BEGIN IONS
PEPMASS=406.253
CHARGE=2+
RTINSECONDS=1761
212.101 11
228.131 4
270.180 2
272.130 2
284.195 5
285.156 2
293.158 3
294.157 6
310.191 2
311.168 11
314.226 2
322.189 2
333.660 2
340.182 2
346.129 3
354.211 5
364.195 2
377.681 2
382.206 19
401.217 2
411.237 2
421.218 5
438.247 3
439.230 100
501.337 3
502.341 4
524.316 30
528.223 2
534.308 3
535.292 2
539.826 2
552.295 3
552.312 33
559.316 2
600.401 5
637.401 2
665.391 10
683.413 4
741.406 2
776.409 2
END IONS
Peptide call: QT[Dehydrated]VAGLLK
Conf.: fairly confident
Formula: C37H66N10O10
Calculated monoisotopic mass: 810.4963 Da
Taxon: Caulobacter vibrioides
Stretches of unproven order: Q1-T2
Fragment annotation: b5+ (439.230), b6+ (552.312), a6+ (524.316), b4+ (382.206), b3+ (311.168), b2+ (212.101), b7+ (665.391), a4+ (354.211), y6+ (600.401), b5-H2O+ (421.218), int. GLL (284.195), int. VAG (228.131), b6-H2O+ (534.308), y5+ (501.337), b3-H2O+ (293.158), b4-H2O+ (364.195), a7+ (637.401), b6-NH3+ (535.292)

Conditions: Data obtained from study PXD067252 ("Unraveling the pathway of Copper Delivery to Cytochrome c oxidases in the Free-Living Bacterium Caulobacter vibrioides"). Material from Caulobacter vibrioides NA1000 was analysed. The sample: strain: NA1000; material: whole cells. Protease for the digest: trypsin. Spectra from timsTOF Pro.